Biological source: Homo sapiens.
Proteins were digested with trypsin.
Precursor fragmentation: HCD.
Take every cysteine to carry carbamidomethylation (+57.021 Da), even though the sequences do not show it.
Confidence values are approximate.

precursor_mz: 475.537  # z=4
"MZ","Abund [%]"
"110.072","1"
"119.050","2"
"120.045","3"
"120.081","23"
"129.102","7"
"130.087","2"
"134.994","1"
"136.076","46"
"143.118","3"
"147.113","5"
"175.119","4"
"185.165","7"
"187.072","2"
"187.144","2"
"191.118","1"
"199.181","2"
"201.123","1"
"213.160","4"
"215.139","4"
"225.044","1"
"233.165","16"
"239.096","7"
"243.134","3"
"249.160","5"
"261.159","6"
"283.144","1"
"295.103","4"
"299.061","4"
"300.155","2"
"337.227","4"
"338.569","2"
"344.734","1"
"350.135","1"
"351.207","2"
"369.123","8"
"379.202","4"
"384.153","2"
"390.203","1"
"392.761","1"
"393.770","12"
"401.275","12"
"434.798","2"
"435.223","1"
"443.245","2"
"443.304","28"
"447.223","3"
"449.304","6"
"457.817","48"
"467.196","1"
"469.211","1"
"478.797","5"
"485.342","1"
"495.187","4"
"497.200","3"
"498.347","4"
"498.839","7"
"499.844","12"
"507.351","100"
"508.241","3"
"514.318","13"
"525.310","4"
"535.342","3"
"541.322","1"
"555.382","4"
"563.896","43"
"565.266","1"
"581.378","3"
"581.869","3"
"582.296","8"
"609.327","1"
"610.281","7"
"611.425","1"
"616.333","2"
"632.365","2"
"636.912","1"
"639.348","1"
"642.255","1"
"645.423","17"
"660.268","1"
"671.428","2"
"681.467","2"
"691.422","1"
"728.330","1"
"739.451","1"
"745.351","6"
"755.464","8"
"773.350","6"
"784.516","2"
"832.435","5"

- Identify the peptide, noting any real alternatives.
  1. FLEGYYIVLITKRRK (confidence 99%)

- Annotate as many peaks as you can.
  y1 147.113, y5(2+) 344.734, y6(2+) 401.275, y7(2+) 457.817, y8(2+) 507.351, y8(3+) 338.569, y9(2+) 563.896, y10(2+) 645.423, y12(2+) 755.464, b2 261.159, b3 390.203, b4 447.223, b5 610.281, b6 773.350, y1-H2O 129.102, y1-NH3 130.087, y5-NH3 671.428, y6-NH3 784.516, y6-NH3(2+) 392.761, y7-NH3(2+) 449.304, y8-H2O(2+) 498.347, y8-NH3(2+) 498.839, y9-NH3(2+) 555.382, y10-NH3(2+) 636.912, a2 233.165, a5 582.296, a6 745.351, IV-CO internal 185.165, EG internal 187.072, IT-CO internal 187.144, IV internal 213.160, IT internal 215.139, LE internal 243.134, LEG internal 300.155, EGY internal 350.135, GYY internal 384.153, imm(F) 120.081, imm(Y) 136.076

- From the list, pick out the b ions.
  b2, b3, b4, b5 and b6.

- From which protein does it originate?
  Polyphosphoinositide phosphatase (FIG4, Q92562), residues 101 to 115.

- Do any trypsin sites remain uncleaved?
  Missed sites: 3, after K12, R13 and R14.